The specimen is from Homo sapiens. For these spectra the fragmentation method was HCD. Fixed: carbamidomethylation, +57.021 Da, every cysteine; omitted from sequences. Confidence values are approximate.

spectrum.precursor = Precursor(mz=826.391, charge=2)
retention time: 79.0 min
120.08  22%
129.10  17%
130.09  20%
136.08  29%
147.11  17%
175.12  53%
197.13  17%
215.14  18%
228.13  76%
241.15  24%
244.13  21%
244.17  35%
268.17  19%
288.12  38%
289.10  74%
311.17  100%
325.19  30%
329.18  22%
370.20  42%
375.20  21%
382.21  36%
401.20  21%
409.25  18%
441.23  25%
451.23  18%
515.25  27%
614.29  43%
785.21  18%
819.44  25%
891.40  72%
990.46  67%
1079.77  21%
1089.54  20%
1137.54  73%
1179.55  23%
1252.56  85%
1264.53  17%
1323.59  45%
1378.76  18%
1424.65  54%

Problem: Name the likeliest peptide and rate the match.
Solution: {"(+43.01)-ALTADFVNYYFER": "99%"}

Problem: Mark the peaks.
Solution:
m/z 175.12: y1
m/z 451.23: y3
m/z 614.29: y4
m/z 891.40: y6
m/z 990.46: y7
m/z 1137.54: y8
m/z 1252.56: y9
m/z 1323.59: y10
m/z 1424.65: y11
m/z 228.13: b2
m/z 329.18: b3
m/z 515.25: b5
m/z 311.17: b3-H2O
m/z 382.21: b4-H2O
m/z 197.13: int LT-H2O
m/z 215.14: int LT
m/z 288.12: int TAD
m/z 401.20: int LTAD
m/z 120.08: Imm-F
m/z 136.08: Imm-Y

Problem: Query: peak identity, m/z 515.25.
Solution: m/z 515.25, ion b5, the first 5 residues (ALTAD), charge 1+.

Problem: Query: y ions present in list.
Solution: y1, y3, y4, y6, y7, y8, y9, y10 and y11.